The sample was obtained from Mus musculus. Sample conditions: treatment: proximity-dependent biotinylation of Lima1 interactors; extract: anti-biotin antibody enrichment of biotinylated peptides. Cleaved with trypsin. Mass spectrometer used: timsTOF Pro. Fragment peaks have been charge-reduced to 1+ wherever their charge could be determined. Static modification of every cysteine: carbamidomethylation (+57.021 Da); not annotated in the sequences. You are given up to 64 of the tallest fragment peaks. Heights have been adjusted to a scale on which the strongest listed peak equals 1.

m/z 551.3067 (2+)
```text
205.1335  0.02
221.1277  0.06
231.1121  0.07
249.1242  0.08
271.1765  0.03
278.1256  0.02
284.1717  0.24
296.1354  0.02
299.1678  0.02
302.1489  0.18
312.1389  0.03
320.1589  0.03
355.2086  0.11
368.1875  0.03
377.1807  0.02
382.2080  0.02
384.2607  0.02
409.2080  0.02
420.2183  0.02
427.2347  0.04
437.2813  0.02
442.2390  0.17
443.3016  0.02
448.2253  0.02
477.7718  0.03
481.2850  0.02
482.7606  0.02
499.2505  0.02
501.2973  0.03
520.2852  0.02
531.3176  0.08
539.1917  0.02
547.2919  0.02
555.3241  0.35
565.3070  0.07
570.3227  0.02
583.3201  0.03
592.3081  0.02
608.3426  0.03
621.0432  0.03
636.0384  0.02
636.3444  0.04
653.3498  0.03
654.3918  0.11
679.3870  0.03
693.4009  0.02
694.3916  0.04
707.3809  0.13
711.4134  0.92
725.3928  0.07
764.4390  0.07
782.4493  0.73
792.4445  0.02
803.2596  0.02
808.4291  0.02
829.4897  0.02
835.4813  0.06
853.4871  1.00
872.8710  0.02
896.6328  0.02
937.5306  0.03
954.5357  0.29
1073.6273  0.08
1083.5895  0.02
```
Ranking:
1) FTAAGVLSAHK (99%)
Monoisotopic mass: 1100.5978 Da | Precursor error: +0.9 ppm | Bonds covered: 9 of 10 | Protein: Pyrroline-5-carboxylate reductase 2 (Pycr2, Q922Q4) | Position in protein: 19-29 | Cleavage: one end was not made by the enzyme | Order not fixed by the main ion series: H10-K11
Labelled peaks:
y2 +HK	284.1717
y3 +A	355.2086
y4 +S	442.2390
y5 +L	555.3241
y6 +V	654.3918
y7 +G	711.4134
y8 +A	782.4493
y9 +A	853.4871
y10 +T	954.5357
y10++	477.7718
b2 +FT	249.1242
b3 +A	320.1589
b6 +AGV	547.2919
y7-H2O	693.4009
y7-NH3	694.3916
y8-H2O	764.4390
y9-H2O	835.4813
b2-H2O	231.1121
b3-H2O	302.1489
a2	221.1277
int SAH-H2O	278.1256
int SAH	296.1354